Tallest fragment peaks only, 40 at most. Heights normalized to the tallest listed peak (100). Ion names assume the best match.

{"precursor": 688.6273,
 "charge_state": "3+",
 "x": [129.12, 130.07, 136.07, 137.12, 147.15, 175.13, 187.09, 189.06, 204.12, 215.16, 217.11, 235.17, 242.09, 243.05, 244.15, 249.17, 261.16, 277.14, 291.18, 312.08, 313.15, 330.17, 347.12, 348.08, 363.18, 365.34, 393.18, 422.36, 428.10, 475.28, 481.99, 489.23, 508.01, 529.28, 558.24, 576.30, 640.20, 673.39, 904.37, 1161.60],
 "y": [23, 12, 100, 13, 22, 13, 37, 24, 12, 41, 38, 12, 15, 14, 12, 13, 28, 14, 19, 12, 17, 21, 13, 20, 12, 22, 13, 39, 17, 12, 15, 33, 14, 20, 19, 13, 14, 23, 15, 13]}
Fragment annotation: y1-18 129.12 | imm Y 136.07 | y1 147.15 | y2-17 187.09 | a2 189.06 | y2 204.12 | b2 217.11 | y3 291.18 | b3-18 312.08 | b3 330.17 | y5 489.23 | b5 529.28 | y6-98 558.24 | y7-98 673.39 | y9-98 904.37
Peptide call: SELQAYIEQCQDS[+79.9663]PTSGK (prob. 0.98)
Modifications: phosphorylation on S13
Formula: C82H131N22O36PS
Theoretical neutral mass: 2062.8555 Da
Precursor error: +2.2 ppm
Backbone bonds with an ion: 7 of 17
Source protein: Mucolipin-1 (Mcoln1, Q99J21)
Position in protein: 535-552
Observed mass: 2062.860 Da
Residues the ladder does not order: S1-E2, Q4-A5, Y6-S13, P14-T15

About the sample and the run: Organism of origin: Mus musculus. Instrument | Orbitrap Fusion Lumos. Fragment m/z values are accurate only to about 0.5.